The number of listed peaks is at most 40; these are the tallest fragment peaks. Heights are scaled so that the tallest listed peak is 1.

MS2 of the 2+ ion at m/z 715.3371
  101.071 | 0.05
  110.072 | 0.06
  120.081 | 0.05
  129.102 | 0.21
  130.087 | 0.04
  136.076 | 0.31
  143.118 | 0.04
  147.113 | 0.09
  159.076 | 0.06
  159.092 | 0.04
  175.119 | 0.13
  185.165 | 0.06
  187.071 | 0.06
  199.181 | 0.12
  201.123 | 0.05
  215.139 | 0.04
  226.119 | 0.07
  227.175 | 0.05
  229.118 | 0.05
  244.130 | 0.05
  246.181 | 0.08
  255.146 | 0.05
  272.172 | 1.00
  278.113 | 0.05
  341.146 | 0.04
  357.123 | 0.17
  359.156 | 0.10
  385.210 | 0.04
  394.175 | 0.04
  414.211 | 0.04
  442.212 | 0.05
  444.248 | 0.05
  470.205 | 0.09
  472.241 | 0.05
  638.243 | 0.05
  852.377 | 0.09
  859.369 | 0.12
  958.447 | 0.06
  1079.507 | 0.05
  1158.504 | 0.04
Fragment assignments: 159.092 (W immonium), 175.119 (y1), 201.123 (internal DL-CO), 226.119 (b2-H2O), 229.118 (internal DL), 244.130 (b2), 255.146 (y2-NH3), 272.172 (y2), 341.146 (b3-H2O), 359.156 (b3), 385.210 (internal DLVG), 444.248 (a4), 472.241 (b4), 859.369 (y7), 958.447 (y8), 1158.504 (b10)
Interpretation: DKDLVGNWDDPR
Probability: 99%
Modified residues: none; Molecular formula: C61H92N18O22; Monoisotopic mass: 1428.6634 Da; Precursor error: -2.6 ppm; Matched intensity: 49%; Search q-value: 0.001; Protein match: Glutamate--tRNA ligase, cytoplasmic (GUS1, P46655)

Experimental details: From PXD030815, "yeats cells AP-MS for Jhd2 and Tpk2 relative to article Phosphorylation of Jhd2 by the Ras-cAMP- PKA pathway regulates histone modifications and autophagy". The origin of the sample is Saccharomyces cerevisiae. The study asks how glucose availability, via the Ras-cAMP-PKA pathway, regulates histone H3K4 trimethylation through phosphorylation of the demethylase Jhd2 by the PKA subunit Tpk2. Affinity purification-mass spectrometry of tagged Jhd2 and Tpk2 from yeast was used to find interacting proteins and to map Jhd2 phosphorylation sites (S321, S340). Experimental condition: material: affinity-purified protein complexes from cell lysate; medium: YPD rich medium; time: grown to OD600 1.0; extract: anti-FLAG or IgG bead affinity purification, on-bead trypsin digest. The peptides result from digestion with trypsin. The peptide ions were fragmented by HCD; the mass spectrometer was Q Exactive HF.